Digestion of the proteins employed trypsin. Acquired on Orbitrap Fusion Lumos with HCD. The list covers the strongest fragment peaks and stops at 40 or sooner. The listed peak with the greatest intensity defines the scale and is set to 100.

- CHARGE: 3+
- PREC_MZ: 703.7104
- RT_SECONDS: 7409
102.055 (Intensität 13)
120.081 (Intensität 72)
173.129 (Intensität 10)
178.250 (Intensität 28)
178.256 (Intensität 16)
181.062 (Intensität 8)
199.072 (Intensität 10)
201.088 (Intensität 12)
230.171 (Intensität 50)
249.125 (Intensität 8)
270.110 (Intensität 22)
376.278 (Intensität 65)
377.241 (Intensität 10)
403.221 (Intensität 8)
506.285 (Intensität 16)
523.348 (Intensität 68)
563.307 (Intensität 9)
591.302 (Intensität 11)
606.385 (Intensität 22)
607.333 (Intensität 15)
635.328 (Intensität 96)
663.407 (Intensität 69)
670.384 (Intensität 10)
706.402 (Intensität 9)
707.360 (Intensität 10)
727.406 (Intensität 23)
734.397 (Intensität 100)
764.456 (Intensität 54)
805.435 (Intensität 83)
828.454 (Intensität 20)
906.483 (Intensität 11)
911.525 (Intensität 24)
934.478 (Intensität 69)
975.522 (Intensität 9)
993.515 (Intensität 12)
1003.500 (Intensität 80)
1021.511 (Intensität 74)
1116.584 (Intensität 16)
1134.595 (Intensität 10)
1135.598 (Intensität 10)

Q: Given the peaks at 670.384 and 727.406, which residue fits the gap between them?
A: Peak-to-peak difference 57.022; matches glycine (G), residue mass 57.021.

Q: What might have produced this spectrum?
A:
1) (tmt)-FEEVAESLFTGM(ox)FK(tmt) - 99%

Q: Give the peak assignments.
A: 376.278 is y1 | 523.348 is y2 | 670.384 is y3 | 727.406 is y4 | 828.454 is y5 | 975.522 is y6 | 377.241 is b1 | 506.285 is b2 | 635.328 is b3 | 734.397 is b4 | 805.435 is b5 | 934.478 is b6 | 1021.511 is b7 | 1134.595 is b8 | 606.385 is y3-CH4SO | 663.407 is y4-CH4SO | 764.456 is y5-CH4SO | 911.525 is y6-CH4SO | 1003.500 is b7-H2O | 1116.584 is b8-H2O | 607.333 is a3 | 706.402 is a4 | 906.483 is a6 | 993.515 is a7 | 201.088 is int. AE | 249.125 is int. FT | 102.055 is imm(E) | 120.081 is imm(F) | 230.171 is whole tag | 1135.598 is b8 isotope

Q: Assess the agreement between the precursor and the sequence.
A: The calculated m/z comes out at 703.7041, for an error of +8.9 ppm.

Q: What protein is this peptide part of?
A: FHA domain containing protein (Dhaf_3849, B8FS77), residues 7 to 20.

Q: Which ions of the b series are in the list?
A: b1, b2, b3, b4, b5, b6, b7 and b8.

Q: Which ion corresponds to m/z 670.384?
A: m/z 670.384 is due to y3, that is, the last 3 residues (MFK), charge 1+.